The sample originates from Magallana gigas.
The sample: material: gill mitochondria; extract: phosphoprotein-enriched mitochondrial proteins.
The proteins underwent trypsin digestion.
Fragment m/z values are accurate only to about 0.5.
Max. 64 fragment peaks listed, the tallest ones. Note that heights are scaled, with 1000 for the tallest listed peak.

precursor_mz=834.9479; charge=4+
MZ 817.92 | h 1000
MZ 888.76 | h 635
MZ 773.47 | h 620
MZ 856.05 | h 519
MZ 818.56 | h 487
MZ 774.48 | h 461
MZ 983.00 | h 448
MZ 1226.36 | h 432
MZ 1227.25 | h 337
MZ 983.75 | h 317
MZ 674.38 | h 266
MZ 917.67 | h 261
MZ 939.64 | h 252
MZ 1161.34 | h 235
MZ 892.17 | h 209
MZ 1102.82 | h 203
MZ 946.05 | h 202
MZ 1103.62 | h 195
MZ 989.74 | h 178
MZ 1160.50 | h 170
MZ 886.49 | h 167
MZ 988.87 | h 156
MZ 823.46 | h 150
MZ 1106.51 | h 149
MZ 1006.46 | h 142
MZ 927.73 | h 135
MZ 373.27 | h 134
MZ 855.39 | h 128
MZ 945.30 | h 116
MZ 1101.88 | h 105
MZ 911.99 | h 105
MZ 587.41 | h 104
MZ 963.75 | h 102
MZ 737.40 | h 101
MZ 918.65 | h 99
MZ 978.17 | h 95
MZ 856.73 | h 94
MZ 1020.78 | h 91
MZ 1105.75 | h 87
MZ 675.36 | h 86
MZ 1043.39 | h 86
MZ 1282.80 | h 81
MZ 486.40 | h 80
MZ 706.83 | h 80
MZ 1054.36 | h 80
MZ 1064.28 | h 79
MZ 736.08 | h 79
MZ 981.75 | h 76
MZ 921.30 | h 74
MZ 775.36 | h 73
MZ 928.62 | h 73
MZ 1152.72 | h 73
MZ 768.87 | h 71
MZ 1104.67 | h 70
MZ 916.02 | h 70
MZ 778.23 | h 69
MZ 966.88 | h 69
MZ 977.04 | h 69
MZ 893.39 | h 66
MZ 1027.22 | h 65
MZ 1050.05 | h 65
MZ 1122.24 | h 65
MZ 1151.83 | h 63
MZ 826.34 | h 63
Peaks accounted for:
mz,ion
373.27,y3
486.40,y4
587.41,y5
674.38,y6
675.36,y6 isotope
706.83,b13++
773.47,y7
778.23,b15++
817.92,b23+++
886.49,y8
888.76,b25+++
892.17,y16++
917.67,b26+++
927.73,y17++
1020.78,y19++
1054.36,b20++
1101.88,y20++
1160.50,b22++
1226.36,b23++
1282.80,b24++
Call: LKPLGNEIVAVYDAAGNHPFVNMIVSTIPEK (firm)
Mods: none; Precursor error: +1.1 ppm; Matched intensity: 42%; Backbone bonds with an ion: 13 of 30; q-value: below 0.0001; Residues the ladder does not order: L1-V11, G16-F20, V21-N22, P29-K31